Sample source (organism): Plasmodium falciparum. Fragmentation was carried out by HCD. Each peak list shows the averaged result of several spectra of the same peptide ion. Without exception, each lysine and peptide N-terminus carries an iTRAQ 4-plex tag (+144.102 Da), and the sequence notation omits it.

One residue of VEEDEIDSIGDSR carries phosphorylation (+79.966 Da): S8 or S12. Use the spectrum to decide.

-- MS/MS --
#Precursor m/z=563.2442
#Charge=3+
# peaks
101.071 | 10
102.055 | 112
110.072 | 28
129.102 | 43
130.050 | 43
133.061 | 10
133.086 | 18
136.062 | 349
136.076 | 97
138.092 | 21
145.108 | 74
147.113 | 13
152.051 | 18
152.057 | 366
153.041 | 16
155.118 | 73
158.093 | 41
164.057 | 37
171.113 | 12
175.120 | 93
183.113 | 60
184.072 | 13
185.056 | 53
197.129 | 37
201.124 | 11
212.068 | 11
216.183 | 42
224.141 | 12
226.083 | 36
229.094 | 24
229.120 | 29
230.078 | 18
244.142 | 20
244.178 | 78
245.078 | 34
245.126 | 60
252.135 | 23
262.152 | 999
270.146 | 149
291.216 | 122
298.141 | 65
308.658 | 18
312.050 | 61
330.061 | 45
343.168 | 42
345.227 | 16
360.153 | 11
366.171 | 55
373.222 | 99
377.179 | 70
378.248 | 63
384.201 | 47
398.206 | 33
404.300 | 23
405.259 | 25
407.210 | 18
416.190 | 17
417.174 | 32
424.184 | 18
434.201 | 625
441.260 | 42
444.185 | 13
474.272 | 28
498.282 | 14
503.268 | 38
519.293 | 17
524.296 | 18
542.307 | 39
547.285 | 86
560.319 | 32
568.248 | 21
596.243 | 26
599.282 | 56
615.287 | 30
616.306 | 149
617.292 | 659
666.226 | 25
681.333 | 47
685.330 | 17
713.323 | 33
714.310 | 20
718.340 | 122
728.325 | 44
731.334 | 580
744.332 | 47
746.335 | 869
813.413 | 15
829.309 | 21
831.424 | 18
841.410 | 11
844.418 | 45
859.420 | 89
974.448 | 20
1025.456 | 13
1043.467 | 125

With the modification at S8, the peptide reads VEEDEIDS[Phospho]IGDSR. The site that agrees with y2 at 262.152, y4 at 434.201 and y5 at 547.285 is S8 and not S12.

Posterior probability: 99%
Identified fragments: {"102.055": "immonium E", "145.108": "cleaved tag", "158.093": "y1-NH3", "171.113": "internal-IG", "175.120": "y1", "201.124": "internal-ID-CO", "216.183": "a1", "229.120": "internal-ID", "244.142": "y2-H2O", "244.178": "b1", "245.078": "internal-ED", "245.126": "y2-NH3", "262.152": "y2", "308.658": "y6-H3PO4^2", "345.227": "a2", "360.153": "y3-NH3", "366.171": "y7-H3PO4^2", "373.222": "b2", "377.179": "y3", "416.190": "y4-H2O", "417.174": "y4-NH3", "434.201": "y4", "474.272": "a3", "547.285": "y5", "599.282": "b4-H2O", "616.306": "y6-H3PO4", "617.292": "b4", "718.340": "a5", "728.325": "b5-H2O", "731.334": "y7-H3PO4", "746.335": "b5", "829.309": "y7", "831.424": "a6", "841.410": "b6-H2O", "844.418": "y8-H3PO4", "859.420": "b6", "974.448": "b7", "1043.467": "b8-H3PO4"}